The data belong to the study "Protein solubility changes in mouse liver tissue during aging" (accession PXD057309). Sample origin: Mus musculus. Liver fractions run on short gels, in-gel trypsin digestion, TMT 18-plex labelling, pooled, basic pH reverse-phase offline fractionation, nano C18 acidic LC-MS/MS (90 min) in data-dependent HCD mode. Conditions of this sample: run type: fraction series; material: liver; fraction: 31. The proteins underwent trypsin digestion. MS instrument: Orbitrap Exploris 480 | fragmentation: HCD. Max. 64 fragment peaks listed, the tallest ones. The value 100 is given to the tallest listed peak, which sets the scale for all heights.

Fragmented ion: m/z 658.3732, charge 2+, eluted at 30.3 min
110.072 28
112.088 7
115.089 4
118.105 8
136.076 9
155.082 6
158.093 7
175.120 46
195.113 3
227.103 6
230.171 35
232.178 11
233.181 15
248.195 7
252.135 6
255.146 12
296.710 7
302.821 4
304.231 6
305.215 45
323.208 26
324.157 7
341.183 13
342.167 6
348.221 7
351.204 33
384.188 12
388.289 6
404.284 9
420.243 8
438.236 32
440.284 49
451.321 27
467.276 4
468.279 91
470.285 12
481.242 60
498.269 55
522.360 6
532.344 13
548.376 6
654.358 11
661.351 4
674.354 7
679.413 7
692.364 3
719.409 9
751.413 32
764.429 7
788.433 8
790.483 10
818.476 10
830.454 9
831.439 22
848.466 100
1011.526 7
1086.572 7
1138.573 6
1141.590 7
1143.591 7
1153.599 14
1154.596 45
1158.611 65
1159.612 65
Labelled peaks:
ion	m/z
y1 +R	175.12
y4 +PPE	498.27
y6 +GV	654.36
y7 +P	751.41
y8 +P	848.47
b1 +[+304.2071]-Y	468.28
b4 +PPG	719.41
b5 +V	818.48
y1-NH3	158.09
y3-NH3	384.19
y4-NH3	481.24
y8-H2O	830.45
y8-NH3	831.44
a1	440.28
a5	790.48
int. PG	155.08
int. PP	195.11
int. PE	227.10
int. PPG	252.14
int. PPE	324.16
int. PPGV	351.20
R-NH3 immonium	112.09
Y immonium	136.08
whole tag	305.22
Ranking:
1) [+304.2071]-YPPGVPPER 0.99
Molecular formula: C55[13C]7H95N13[15N]2O16
Bonds covered: 6 of 8
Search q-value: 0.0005
Protein match: Prostaglandin G/H synthase 1 (Ptgs1, P22437)
Location: 277-285
Organism: Mus musculus
Precursor neutral mass: 1314.732 Da